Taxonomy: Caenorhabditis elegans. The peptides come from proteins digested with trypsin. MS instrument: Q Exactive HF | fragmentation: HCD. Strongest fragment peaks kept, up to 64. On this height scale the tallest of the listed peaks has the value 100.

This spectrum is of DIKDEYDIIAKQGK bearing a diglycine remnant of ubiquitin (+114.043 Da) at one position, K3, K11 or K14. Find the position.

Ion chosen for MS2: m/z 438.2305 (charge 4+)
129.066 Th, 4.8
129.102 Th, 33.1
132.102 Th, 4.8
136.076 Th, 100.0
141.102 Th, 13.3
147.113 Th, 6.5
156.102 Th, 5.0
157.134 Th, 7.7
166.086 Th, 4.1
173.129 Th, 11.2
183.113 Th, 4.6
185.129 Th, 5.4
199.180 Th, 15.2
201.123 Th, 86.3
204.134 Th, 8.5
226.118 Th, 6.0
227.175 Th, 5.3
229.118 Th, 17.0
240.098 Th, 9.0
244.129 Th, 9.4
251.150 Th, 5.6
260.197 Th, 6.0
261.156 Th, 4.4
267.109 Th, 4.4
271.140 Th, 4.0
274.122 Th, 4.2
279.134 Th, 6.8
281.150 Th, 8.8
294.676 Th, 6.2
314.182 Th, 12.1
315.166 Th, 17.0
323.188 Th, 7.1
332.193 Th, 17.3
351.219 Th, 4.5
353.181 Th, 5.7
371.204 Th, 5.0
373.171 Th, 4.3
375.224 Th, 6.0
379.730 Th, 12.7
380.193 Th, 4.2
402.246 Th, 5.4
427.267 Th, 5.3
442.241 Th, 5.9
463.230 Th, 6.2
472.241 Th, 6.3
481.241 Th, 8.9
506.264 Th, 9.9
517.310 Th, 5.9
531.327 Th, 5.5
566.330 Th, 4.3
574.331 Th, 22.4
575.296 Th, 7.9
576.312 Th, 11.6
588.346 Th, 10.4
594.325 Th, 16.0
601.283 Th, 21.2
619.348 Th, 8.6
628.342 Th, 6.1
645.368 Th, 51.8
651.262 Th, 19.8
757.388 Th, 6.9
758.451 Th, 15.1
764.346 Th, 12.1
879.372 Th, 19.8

Ion(s) y1 at 147.113, y2 at 204.134 and y3 at 332.193: match for K11, no match for K14. y4 at 574.331, y5 at 645.368 and b7 at 879.372 can be explained by K11 but not by K3. The answer is K11, corresponding to DIKDEYDIIAK[GG]QGK.

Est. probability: 99%
Fragment annotation:
136.076 imm(Y)
201.123 a2
645.368 y5
129.102 y1-H2O
574.331 y4
601.283 b5
879.372 b7
332.193 y3
229.118 b2
315.166 y3-NH3
199.180 internal-II-CO
758.451 y6
379.730 y6++
764.346 b6
314.182 y3-H2O
244.129 internal-KD
204.134 y2
157.134 internal-IA-CO
323.188 y5++
147.113 y1
472.241 b4
628.342 y5-NH3
442.241 internal-AK[GG]Q
185.129 internal-IA
227.175 internal-II
427.267 internal-IAK[GG]
371.204 internal-K[GG]Q
373.171 internal-KDE